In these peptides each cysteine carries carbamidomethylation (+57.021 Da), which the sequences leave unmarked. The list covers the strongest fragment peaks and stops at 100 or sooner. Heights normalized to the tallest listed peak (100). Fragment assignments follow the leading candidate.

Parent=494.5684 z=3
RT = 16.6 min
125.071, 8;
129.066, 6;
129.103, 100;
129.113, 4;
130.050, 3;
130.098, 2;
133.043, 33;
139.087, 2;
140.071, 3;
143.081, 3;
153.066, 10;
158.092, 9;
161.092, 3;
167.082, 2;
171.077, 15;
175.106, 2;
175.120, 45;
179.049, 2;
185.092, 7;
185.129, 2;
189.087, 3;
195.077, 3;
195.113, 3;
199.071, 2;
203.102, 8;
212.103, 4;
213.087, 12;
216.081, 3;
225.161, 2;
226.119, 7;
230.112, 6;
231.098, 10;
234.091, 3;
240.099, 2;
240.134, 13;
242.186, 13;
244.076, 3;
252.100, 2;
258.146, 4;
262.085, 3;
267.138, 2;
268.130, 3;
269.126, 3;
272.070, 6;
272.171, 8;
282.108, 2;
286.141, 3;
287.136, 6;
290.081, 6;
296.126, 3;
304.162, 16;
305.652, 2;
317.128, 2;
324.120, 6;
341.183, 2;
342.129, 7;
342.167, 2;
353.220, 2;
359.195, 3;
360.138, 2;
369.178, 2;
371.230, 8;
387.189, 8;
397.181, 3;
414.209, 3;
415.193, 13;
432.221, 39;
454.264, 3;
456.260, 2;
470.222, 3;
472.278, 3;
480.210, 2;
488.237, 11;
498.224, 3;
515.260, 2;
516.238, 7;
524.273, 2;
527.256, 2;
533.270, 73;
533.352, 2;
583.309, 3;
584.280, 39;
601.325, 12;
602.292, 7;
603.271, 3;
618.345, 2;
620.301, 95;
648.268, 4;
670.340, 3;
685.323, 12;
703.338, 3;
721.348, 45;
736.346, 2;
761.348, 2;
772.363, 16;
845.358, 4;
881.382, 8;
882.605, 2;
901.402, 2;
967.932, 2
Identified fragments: y_1 +R (175.12), y_2 +E (304.16), y_3 +Q (432.22), y_4 +T (533.27), y_4(2+) (267.14), y_5 +S (620.30), y_6 +T (721.35), y_7 +C (881.38), b_2 +IK (242.19), b_3 +E (371.23), b_4 +T (472.28), b_5 +E (601.33), b_6 +C (761.35), y_1-NH3 (158.09), y_2-NH3 (287.14), y_3-H2O (414.21), y_3-NH3 (415.19), y_4-H2O (515.26), y_4-NH3 (516.24), y_5-H2O (602.29), y_5-NH3 (603.27), y_6-H2O (703.34), b_2-NH3 (225.16), b_3-H2O (353.22), b_4-H2O (454.26), b_5-H2O (583.31), internal TS-CO (161.09), internal TS-H2O (171.08), internal TS (189.09), internal ET-CO (203.10), internal TQ-H2O (212.10), internal ET-H2O (213.09), internal TQ (230.11), internal ET (231.10), internal CT-CO (234.09), internal KE-H2O (240.13), internal CT-H2O (244.08), internal KE (258.15), internal CT (262.09), internal EC-H2O (272.07), internal EC (290.08), internal KET-H2O (341.18), internal ETE-H2O (342.13), internal KET (359.20), internal ETE (360.14), internal KETE (488.24), immonium R (129.11), immonium C(cam) (133.04)
Peptide candidates:
1) IKETECTSTQER - confident
Modifications: only the fixed ones
Chemical formula: C58H100N18O25S
Cleavages seen: 10 of 11
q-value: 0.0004
Species: Mus musculus

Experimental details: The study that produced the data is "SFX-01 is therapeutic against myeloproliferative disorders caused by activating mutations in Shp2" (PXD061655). Sample from Mus musculus. Conditions of this sample: material: CD11b+ myeloid bone marrow cells; genotype: Ptpn11 D61G heterozygous; time: 2 h; medium: serum-free medium; extract: TiO2-enriched phosphopeptides. enzyme=trypsin. Measured on Q Exactive.